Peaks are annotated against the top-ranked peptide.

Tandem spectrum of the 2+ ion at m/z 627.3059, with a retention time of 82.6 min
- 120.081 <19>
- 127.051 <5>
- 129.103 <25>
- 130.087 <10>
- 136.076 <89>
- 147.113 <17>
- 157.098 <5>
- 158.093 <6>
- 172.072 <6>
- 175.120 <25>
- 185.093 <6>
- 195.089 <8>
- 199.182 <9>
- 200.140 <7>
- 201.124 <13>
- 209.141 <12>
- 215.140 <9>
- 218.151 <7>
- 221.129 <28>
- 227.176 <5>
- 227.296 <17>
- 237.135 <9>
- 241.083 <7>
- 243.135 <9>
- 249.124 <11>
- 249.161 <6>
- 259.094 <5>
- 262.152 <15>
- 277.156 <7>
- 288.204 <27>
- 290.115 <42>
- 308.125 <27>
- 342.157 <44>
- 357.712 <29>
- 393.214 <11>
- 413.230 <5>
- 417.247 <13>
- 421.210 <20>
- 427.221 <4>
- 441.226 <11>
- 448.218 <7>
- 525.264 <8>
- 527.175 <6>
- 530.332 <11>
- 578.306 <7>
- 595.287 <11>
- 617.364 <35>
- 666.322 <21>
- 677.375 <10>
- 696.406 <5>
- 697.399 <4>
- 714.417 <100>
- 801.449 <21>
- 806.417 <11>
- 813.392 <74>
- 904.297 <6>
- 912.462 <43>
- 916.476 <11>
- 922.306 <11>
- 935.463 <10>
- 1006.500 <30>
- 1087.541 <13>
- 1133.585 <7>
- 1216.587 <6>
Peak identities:
175.12: y1 +R
262.15: y2 +S
448.22: y4 +GE
595.29: y5 +F
666.32: y6 +A
813.39: y7 +F
912.46: y8 +V
525.26: y9^2 +H
342.16: b3 +FGH
441.23: b4 +V
158.09: y1-NH3
413.23: a4
120.08: imm F
Possible peptides:
1. FGHVFAFGESR (confidence 99%)
Matched intensity: 26%
Bonds covered: 8 of 10
Neutral mass: 1252.597 Da
Cleavage: one end was not made by the enzyme

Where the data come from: The sample was sourced from Arabidopsis thaliana. The sample: strain: Col-0; material: seedlings, 7-day-old; extract: streptavidin pull-down of biotinylated proteins, on-bead trypsin digest. Peptides were generated by digestion with trypsin. The fragmentation method was HCD, and the measurements were made on Orbitrap Exploris 480.